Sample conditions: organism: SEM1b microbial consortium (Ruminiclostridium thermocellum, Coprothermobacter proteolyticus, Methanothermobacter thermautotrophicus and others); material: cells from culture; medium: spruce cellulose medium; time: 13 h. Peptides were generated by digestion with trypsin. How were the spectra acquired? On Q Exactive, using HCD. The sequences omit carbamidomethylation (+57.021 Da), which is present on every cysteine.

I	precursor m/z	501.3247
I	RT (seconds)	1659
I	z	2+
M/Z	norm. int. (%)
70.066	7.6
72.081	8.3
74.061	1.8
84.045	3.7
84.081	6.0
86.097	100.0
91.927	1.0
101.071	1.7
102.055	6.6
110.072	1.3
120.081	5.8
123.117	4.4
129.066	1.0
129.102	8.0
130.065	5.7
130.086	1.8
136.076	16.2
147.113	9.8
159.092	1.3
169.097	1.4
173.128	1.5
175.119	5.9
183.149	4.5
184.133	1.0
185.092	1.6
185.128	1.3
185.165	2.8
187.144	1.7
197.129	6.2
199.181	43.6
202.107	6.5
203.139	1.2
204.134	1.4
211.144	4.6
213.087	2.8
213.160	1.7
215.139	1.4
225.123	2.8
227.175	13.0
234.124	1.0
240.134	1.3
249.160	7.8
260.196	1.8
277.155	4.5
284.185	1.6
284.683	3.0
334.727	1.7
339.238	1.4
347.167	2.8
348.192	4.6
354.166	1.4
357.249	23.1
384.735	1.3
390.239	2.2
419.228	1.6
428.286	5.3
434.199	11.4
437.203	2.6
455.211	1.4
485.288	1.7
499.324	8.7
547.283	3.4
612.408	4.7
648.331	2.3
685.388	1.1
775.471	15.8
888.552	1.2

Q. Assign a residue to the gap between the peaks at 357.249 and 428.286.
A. Here the gap is 71.037, a match for alanine (A) with its residue mass of 71.037.

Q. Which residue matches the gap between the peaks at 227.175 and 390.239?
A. It works out to 163.064, which fits tyrosine (Y) (residue mass 163.063).

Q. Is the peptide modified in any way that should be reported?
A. No modification to report.

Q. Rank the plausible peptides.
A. IIYIAAPIK
Chance of being right: 99%

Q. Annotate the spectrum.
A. Imm-P at 70.066, Imm-K-NH3 at 84.081, Imm-L/I at 86.097, y1-H2O at 129.102, y1-NH3 at 130.086, Imm-Y at 136.076, y1 at 147.113, int(AP) at 169.097, int(PI-CO) at 183.149, int(IA) at 185.128, a2 at 199.181, int(PI) at 211.144, b2 at 227.175, int(AAP) at 240.134, int(IY-CO) at 249.160, y2 at 260.196, int(IY) at 277.155, y3-H2O at 339.238, int(YIA) at 348.192, y3 at 357.249, b3 at 390.239, int(YIAA) at 419.228, y4 at 428.286, y5 at 499.324, y6 at 612.408, y7 at 775.471, y8 at 888.552

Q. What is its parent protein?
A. Type IV pilus assembly PilZ (Cthe_0488, A3DCP7, Acetivibrio thermocellus), residues 40 to 48.